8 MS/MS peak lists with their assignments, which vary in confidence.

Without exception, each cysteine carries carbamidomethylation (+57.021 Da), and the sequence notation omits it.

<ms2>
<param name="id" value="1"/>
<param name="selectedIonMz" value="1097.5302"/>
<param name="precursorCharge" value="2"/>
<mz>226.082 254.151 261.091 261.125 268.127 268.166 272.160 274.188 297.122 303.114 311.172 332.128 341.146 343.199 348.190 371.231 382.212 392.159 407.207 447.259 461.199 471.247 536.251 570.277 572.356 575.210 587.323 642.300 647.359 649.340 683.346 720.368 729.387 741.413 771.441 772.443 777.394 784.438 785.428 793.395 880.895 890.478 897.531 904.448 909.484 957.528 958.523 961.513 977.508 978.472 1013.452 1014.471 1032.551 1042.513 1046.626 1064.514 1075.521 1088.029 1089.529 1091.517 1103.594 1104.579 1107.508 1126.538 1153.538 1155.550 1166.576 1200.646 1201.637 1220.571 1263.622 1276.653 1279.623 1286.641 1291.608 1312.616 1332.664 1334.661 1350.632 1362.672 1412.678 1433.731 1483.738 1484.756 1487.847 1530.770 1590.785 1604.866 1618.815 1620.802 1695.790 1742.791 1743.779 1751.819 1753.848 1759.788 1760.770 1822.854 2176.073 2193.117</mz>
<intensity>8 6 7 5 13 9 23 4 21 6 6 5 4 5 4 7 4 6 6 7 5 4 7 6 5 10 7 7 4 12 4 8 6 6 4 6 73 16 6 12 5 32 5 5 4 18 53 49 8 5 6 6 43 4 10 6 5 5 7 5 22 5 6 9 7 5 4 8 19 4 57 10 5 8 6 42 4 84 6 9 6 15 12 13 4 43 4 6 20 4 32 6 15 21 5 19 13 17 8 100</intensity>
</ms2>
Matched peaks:
ion	m/z
y9	1013.45
y10 +L	1126.54
y11 +W	1312.62
y16	1751.82
y17 +A	1822.85
b3 +TVA	272.16
b4 +V	371.23
b3-H2O	254.15
parent-H2O^2	1088.03
Peptide: TVAVAGPDAVWLDTEAETYGK isolated at M+1 (prob. 0.40)

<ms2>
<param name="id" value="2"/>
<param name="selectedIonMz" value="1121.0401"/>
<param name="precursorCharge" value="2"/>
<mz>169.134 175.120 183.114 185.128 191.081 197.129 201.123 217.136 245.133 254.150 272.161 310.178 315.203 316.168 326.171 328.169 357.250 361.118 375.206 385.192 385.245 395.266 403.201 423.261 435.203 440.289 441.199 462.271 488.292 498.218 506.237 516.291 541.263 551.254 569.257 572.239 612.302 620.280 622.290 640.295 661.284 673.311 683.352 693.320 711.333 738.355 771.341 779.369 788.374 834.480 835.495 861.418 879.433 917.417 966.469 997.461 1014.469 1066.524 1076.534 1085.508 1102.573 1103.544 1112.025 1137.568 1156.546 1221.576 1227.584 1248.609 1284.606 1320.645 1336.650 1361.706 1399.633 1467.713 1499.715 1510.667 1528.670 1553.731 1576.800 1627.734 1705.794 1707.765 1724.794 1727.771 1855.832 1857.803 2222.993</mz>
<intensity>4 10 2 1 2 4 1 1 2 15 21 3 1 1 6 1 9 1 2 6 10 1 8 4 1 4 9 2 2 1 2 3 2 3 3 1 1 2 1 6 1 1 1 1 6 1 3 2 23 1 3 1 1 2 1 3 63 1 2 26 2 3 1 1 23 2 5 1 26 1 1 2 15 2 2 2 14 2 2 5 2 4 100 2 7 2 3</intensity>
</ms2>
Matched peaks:
ion	m/z
y1 +R	175.12
y3 +ME	435.20
y4 +A	506.24
y5 +N	620.28
y7 +PA	788.37
y8 +E	917.42
y9 +P	1014.47
y10 +A	1085.51
y11 +A	1156.55
y12 +A	1227.58
y13 +G	1284.61
y14 +D	1399.63
y15 +E	1528.67
y16 +V	1627.73
y17 +P	1724.79
y18 +M	1855.83
b2 +LS	201.12
b3 +A	272.16
b4 +L	385.25
b5 +M	516.29
y6-H2O	673.31
y7-NH3	771.34
y15-H2O	1510.67
y17-NH3	1707.77
b2-H2O	183.11
b3-H2O	254.15
b11-H2O	1066.52
b12-H2O	1137.57
a4	357.25
a5	488.29
parent-NH3^2	1112.03
int(PV-CO)	169.13
int(AL)	185.13
int(PV)	197.13
int(LM-CO)	217.14
int(LM)	245.13
int(ALM)	316.17
int(PVE)	326.17
int(MPV)	328.17
int(SALM)	403.20
int(PVED)	441.20
int(PVEDG)	498.22
int(PVEDGA)	569.26
Peptide: LSALMPVEDGAAAPEPANAMER isolated at M+1 (prob. 0.99)
Calculated mass: 2239.0613 Da

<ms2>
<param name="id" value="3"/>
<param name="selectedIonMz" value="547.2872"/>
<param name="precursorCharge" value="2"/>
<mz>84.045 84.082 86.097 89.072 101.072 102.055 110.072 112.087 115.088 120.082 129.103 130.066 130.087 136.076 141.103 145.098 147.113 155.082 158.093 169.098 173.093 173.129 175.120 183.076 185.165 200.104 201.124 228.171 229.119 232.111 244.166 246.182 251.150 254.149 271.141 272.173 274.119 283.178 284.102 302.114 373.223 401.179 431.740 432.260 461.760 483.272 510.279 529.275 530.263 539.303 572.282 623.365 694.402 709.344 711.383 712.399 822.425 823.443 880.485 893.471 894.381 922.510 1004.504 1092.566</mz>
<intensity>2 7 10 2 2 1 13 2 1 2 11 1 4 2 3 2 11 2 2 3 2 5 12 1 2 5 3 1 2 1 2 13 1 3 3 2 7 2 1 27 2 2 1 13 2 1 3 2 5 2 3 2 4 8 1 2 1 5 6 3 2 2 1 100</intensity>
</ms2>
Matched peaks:
ion	m/z
y1 +R	175.12
y4 +YAY	572.28
y5 +H	709.34
y6 +I	822.43
y7 +A	893.47
b2 +AQ	200.10
b3 +A	271.14
y1-NH3	158.09
y8-NH3	1004.50
b2-NH3	183.08
parent	1092.57
Q-NH3 immonium	84.05
L/I immonium	86.10
Q immonium	101.07
H immonium	110.07
R-NH3 immonium	112.09
Y immonium	136.08
Peptide: AQAIHYAYR isolated at M+1 (prob. 0.65)

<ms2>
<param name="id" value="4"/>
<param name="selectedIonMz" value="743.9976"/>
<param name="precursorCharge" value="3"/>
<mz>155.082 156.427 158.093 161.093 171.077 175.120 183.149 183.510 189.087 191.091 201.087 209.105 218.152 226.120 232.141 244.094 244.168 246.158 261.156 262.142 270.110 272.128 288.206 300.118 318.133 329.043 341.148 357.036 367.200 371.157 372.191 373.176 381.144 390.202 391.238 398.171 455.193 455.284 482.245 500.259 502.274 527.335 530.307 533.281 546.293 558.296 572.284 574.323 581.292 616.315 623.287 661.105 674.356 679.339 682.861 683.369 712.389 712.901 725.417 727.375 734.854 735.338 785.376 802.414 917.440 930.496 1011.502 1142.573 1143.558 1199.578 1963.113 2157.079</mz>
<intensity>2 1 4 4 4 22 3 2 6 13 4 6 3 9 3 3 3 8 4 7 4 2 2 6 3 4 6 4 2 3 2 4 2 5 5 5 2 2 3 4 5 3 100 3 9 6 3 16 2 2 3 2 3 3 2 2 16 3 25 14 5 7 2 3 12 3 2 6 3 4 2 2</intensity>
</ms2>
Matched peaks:
ion	m/z
y2 +DK	262.14
y3 +Q	390.20
y5 +GV	546.29
y6 +Q	674.36
y7 +Q	802.41
y8 +D	917.44
y11 +GPQ	1199.58
b2 +TS	189.09
b3 +E	318.13
y3-H2O	372.19
y3-NH3	373.18
b2-H2O	171.08
b3-H2O	300.12
b4-H2O	371.16
a2	161.09
Peptide: TSEAADGGPQDGPQDQQGVQDK isolated at M+2 (prob. 0.90)
Calculated mass: 2226.9625 Da

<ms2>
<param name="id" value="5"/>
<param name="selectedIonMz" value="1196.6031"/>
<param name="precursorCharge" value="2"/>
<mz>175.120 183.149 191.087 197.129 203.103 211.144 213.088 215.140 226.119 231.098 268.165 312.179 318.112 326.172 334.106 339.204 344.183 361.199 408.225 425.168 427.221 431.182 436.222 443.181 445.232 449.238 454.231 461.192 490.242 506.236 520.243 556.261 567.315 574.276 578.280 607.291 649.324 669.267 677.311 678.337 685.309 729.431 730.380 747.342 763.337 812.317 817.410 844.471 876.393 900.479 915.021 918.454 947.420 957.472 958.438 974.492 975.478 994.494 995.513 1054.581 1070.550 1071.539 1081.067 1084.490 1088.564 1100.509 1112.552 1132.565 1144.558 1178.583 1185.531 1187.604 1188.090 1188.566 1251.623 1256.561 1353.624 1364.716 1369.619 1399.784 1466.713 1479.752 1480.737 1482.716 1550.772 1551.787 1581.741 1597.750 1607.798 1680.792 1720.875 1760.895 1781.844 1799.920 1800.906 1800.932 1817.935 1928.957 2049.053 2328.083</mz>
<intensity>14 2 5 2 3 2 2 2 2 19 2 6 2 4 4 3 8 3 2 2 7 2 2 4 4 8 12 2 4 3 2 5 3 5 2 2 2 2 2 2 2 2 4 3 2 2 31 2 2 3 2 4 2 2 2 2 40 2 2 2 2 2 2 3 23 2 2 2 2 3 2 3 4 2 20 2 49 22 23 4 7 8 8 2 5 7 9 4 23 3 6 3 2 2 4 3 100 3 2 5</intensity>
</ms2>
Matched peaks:
ion	m/z
y1 +R	175.12
y2 +H	312.18
y3 +H	449.24
y4 +E	578.28
y5 +A	649.32
y7 +PA	817.41
y8 +T	918.45
y9 +G	975.48
y10 +I	1088.56
y11 +Y	1251.62
y12 +L	1364.72
y13 +D	1479.75
y14 +A	1550.77
y15 +G	1607.80
y16 +L	1720.88
y17 +P	1817.94
y20^2 +ITE	1081.07
b2 +TE	231.10
b3 +I	344.18
b4 +T	445.23
b5 +E	574.28
y9-H2O	957.47
y10-H2O	1070.55
y10-NH3	1071.54
y17-H2O	1799.92
y17-NH3	1800.91
y18-H2O	1928.96
b2-H2O	213.09
b3-H2O	326.17
b4-H2O	427.22
b5-H2O	556.26
a2	203.10
parent-NH3^2	1187.60
int(PL-CO)	183.15
int(IT-H2O)	197.13
int(PL)	211.14
int(IT)	215.14
int(PLG)	268.17
int(PLGA)	339.20
int(PLGAD)	454.23
int(PAAEH)	506.24
int(PLGADL)	567.32
y14 isotope	1551.79
y17-H2O isotope	1800.93
Peptide: TEITEPLGADLYIGTPAAEHHR isolated at M+1 (prob. 0.99)
Calculated mass: 2390.1866 Da

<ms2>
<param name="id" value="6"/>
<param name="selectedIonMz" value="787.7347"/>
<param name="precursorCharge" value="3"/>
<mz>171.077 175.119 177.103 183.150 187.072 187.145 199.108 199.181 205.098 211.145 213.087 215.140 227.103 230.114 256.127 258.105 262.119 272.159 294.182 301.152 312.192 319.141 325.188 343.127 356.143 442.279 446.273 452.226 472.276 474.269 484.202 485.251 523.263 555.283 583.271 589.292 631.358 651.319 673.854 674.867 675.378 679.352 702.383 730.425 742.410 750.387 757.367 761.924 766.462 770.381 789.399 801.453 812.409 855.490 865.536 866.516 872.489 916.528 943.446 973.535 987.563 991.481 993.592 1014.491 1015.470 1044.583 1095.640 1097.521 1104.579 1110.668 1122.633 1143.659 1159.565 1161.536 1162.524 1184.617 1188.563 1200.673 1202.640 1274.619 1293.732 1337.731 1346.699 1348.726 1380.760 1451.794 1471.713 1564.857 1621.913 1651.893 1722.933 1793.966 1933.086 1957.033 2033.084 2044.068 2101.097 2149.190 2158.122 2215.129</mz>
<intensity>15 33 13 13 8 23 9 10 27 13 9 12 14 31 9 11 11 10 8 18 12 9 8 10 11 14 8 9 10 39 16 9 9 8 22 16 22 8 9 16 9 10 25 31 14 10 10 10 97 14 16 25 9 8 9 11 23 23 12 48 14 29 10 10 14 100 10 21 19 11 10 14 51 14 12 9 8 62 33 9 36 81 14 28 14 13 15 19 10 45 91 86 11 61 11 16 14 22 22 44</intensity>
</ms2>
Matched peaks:
ion	m/z
y1 +R	175.12
y4 +GLE	474.27
y5 +D	589.29
y6 +L	702.38
y7 +V	801.45
y8 +A	872.49
y9 +T	973.54
y10 +M	1104.58
b3 +GAT	230.11
b9	991.48
b11 +PA	1159.57
y11-NH3	1184.62
y20-NH3	2215.13
b4-H2O	325.19
Peptide: GATLWHTHSPAPMTAVLDGLER isolated at M+1 (prob. 0.99)
Calculated mass: 2359.1743 Da

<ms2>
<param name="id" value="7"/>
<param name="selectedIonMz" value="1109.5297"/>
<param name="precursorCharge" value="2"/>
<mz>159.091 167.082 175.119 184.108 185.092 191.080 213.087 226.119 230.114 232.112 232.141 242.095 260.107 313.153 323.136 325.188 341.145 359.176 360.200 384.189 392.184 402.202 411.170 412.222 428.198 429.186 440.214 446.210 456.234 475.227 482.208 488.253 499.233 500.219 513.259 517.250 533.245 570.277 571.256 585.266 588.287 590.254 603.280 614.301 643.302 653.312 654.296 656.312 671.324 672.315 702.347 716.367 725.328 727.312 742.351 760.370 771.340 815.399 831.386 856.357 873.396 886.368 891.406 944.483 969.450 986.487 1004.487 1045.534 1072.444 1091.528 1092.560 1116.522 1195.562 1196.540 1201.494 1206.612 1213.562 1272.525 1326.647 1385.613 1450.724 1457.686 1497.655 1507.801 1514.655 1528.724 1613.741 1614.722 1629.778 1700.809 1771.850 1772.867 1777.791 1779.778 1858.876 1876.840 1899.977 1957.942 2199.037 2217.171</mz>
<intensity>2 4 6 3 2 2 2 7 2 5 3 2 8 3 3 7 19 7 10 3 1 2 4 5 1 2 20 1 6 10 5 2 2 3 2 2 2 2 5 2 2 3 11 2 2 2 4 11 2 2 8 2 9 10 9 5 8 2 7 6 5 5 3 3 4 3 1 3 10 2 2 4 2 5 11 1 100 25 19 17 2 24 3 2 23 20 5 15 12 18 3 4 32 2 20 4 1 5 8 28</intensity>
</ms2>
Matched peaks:
ion	m/z
y1 +R	175.12
y3 +AN	360.20
y4 +D	475.23
y5 +D	590.25
y6 +H	727.31
y7 +E	856.36
y8 +L	969.45
y9 +F	1116.52
y10 +P	1213.56
y11 +I	1326.65
y12 +M	1457.69
y13 +A	1528.72
y14 +T	1629.78
y14^2	815.40
y15 +A	1700.81
y16 +A	1771.85
y17 +S	1858.88
y18 +V	1957.94
b2 +QM	260.11
b3 +V	359.18
b4 +S	446.21
b5 +A	517.25
b6 +A	588.29
b8 +TA	760.37
b9 +M	891.41
b10 +I	1004.49
y10-H2O	1195.56
y10-NH3	1196.54
b2-H2O	242.10
b4-H2O	428.20
b4-NH3	429.19
b5-H2O	499.23
b5-NH3	500.22
b6-H2O	570.28
b6-NH3	571.26
b7-H2O	671.32
b8-H2O	742.35
b9-H2O	873.40
b10-H2O	986.49
a2	232.11
int(SAA)	230.11
y16 isotope	1772.87
Peptide: QMVSAATAMIPFLEHDDANR isolated at M+1 (prob. 0.99)
Calculated mass: 2216.0354 Da

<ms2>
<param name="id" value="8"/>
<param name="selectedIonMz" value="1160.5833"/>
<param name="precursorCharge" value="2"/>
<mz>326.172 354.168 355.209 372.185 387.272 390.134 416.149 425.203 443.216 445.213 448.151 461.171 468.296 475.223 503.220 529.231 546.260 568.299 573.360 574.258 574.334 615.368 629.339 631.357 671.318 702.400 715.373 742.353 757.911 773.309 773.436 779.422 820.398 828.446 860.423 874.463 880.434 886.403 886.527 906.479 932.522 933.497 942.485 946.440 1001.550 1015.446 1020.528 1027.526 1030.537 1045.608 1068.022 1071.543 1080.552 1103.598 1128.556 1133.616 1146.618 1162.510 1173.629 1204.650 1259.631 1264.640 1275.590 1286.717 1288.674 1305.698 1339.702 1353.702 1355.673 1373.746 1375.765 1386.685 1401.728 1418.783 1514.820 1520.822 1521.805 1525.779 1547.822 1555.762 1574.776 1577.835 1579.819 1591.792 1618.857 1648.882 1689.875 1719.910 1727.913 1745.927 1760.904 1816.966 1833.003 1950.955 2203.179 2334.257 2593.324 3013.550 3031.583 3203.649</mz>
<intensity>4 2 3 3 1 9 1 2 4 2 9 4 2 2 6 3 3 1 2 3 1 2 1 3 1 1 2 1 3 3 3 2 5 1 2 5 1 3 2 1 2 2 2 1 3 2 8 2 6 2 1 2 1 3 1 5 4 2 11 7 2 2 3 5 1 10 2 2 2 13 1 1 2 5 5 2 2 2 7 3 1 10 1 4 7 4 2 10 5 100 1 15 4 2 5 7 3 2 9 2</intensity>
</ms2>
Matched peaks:
ion	m/z
y3 +LVR	387.27
y4 +W	573.36
y5 +E	702.40
y6 +A	773.44
y7 +I	886.53
y8 +D	1001.55
y10 +AT	1173.63
y11 +L	1286.72
y12 +S	1373.75
y13 +F	1520.82
y14 +G	1577.84
y15 +A	1648.88
y16 +P	1745.93
y17 +A	1816.97
b3 +MEE	390.13
b4 +L	503.22
b5 +A	574.26
b6 +P	671.32
b7 +A	742.35
b9 +GF	946.44
y16-H2O	1727.91
b10-H2O	1015.45
b11-H2O	1128.56
a4	475.22
a5	546.26
int(EELA)	443.22
Peptide: MEELAPAGFSLATDIAEWLVR isolated at M+1 (prob. 0.90)
Calculated mass: 2318.1617 Da

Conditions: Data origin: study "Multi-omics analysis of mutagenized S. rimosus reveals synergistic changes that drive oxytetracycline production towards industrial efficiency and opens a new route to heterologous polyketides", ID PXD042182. Biological source: Streptomyces rimosus subsp. rimosus. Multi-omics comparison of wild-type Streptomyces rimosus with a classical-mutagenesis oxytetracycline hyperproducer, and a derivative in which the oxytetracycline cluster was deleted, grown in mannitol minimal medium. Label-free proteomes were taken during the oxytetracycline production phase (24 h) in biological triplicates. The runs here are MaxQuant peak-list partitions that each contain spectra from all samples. The peptides come from proteins digested with trypsin. MS instrument: Q Exactive HF. Fragments with a clear isotope pattern were recalculated as singly charged ions.